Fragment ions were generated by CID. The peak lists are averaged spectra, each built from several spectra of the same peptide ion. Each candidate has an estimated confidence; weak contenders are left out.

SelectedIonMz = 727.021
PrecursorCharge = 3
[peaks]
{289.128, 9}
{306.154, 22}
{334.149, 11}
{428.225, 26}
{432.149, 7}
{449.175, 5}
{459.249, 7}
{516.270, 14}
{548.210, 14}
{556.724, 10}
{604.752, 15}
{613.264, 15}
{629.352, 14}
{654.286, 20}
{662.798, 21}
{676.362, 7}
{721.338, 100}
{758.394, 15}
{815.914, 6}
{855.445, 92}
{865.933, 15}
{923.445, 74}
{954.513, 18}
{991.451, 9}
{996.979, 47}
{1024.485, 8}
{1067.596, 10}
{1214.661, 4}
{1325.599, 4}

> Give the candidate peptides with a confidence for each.
  WFDTN[+0.9840]YHFIVPELGPNTK (prob. 99%)

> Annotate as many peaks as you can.
306.154 [a2+], 334.149 [b2+], 428.225 [y8++], 449.175 [b3+], 459.249 [y4+], 516.270 [y5+], 548.210 [b8-NH3++], 556.724 [b8++], 604.752 [b9-NH3++], 613.264 [b9++], 629.352 [y6+], 654.286 [b10-NH3++], 662.798 [b10++], 676.362 [y12++], 721.338 [parent-NH3+++], 758.394 [y7+], 855.445 [y8+], 865.933 [y15++], 923.445 [y16++], 954.513 [y9+], 996.979 [y17++], 1067.596 [y10+], 1214.661 [y11+]

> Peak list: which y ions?
y4, y5, y6, y7, y8, y9, y10, y11, y12, y15, y16 and y17.

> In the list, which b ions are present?
b2, b3, b8, b9 and b10.

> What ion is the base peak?
Peak at m/z 721.338, assigned parent-NH3+++: the whole peptide after loss of ammonia.